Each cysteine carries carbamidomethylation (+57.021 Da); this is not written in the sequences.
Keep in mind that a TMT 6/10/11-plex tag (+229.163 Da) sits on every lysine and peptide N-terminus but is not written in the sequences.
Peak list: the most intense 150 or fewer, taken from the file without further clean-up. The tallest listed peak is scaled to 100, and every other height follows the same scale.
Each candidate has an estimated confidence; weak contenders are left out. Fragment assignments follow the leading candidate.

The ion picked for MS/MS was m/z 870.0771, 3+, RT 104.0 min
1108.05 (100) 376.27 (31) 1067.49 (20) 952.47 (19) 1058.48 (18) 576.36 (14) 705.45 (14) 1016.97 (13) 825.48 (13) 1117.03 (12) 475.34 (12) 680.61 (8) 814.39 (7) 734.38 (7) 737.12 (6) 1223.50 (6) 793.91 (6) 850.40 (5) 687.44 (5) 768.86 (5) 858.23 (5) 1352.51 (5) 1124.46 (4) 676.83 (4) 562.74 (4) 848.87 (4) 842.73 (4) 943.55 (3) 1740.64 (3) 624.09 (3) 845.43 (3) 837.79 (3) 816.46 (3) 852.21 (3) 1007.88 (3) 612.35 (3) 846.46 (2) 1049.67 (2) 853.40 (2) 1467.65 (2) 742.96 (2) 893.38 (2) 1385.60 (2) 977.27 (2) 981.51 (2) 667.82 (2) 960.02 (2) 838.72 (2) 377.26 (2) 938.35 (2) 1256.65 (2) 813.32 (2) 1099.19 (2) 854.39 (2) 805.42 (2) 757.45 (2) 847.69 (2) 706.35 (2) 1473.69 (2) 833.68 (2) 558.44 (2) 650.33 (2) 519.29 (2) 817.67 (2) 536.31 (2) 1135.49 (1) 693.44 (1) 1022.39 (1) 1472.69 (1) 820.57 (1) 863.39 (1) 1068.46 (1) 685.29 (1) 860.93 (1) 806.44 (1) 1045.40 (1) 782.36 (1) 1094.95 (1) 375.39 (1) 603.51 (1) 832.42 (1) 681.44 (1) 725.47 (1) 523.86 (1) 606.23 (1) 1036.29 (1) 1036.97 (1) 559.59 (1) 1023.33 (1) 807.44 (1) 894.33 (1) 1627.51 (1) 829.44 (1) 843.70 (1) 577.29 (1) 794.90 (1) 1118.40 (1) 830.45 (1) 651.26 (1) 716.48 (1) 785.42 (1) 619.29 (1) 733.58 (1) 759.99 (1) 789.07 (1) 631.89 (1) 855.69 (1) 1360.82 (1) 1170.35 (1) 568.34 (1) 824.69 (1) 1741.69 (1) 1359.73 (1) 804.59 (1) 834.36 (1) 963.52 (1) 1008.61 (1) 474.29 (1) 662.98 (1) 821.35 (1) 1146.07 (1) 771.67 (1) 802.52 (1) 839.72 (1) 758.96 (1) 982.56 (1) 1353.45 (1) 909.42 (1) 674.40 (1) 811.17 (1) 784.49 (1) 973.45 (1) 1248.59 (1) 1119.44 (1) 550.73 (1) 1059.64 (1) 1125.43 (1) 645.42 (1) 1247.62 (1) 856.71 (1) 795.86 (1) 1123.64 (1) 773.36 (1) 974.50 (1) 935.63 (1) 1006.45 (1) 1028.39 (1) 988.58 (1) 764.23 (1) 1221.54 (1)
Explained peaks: 376.27 y1, 475.34 y2, 576.36 y3, 705.45 y4, 1385.60 y9, 742.96 y10^2, 816.46 y11^2, 1124.46 b8, 1223.50 b9, 612.35 b9^2, 1352.51 b10, 676.83 b10^2, 1467.65 b11, 814.39 b12^2, 1740.64 b13, 952.47 b14^2, 1016.97 b15^2, 1067.49 b16^2, 1117.03 b17^2, 687.44 y4-H2O, 850.40 y5-H2O, 845.43 b6-H2O, 943.55 b14-H2O^2, 1007.88 b15-H2O^2, 1058.48 b16-H2O^2, 1108.05 b17-H2O^2, 377.26 y1 isotope, 577.29 y3 isotope, 706.35 y4 isotope, 1125.43 b8 isotope, 1353.45 b10 isotope, 1741.69 b13 isotope
Putative IDs:
1. DSSSQENM[+15.9949]VEDCLYETVK (prob. 0.99)
Formula: C102[13C]8H176N24[15N]2O42S2
Calculated mass: 2607.2086 Da
Mass error: +0.3 ppm
Intensity explained: 62%
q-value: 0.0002
Source protein: Phosphoprotein associated with glycosphingolipid-enriched microdomains 1 (PAG1, Q9NWQ8)
Position in protein: 168-185
Taxon: Homo sapiens
Precursor neutral mass: 2607.209 Da
Stretches of unproven order: D1-N7

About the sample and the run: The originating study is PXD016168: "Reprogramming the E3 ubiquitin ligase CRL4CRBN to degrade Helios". Organism: Homo sapiens. The sample: run type: fraction series; strain: Jurkat; material: cells; health: T-cell acute lymphoblastic leukemia cell line; time: 4 hours; tmt channels: vehicle (DMSO) x3, ALV1 1 µM, ALV2 1 µM; fraction: 4. The peptides result from digestion with trypsin. Fragmentation: CID; instrument: Orbitrap Fusion Lumos. Low-resolution MS/MS; allow 0.5 m/z on fragment masses.